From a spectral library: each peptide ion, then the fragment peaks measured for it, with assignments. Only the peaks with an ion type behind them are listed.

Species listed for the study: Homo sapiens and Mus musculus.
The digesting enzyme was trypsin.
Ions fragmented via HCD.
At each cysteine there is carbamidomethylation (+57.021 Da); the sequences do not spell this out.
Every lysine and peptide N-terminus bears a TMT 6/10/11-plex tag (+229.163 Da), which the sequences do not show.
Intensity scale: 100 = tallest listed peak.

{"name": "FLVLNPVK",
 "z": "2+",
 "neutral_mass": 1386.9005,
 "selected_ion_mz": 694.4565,
 "Mz": [120.0801,228.1343,230.1698,349.2437,376.2752,377.2382,462.3275,475.3433,490.3226,561.3956,572.3963,589.3913,669.4136,685.9435,686.4402,702.4713,788.5193,799.5232,816.5175,898.5918,1011.6719,1012.6398],
 "RelativeIntensity": [5,3,100,14,64,47,10,5,56,11,70,54,6,10,38,30,5,27,36,13,10,7],
 "annotation": ["F immonium","LN internal","whole tag","a1","y1","b1","a2","y2","b2","a3","y3","b3","y4-NH3","precursor-NH3^2","y4","b4","a5","y5","b5","y6","y7","b7"]}
Chance of being right: 99%

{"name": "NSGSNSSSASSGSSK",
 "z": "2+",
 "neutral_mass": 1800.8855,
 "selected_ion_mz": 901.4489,
 "Mz": [230.1691,344.2138,376.2761,463.3035,488.2648,575.3048,689.3482,781.4221,892.4511,892.9340,1021.4655],
 "RelativeIntensity": [100,31,26,35,19,17,21,40,47,46,16],
 "annotation": ["whole tag","b1","y1","y2","b3","b4","b5","y6","precursor-H2O^2","precursor-NH3^2","b9"]}
Chance of being right: 99%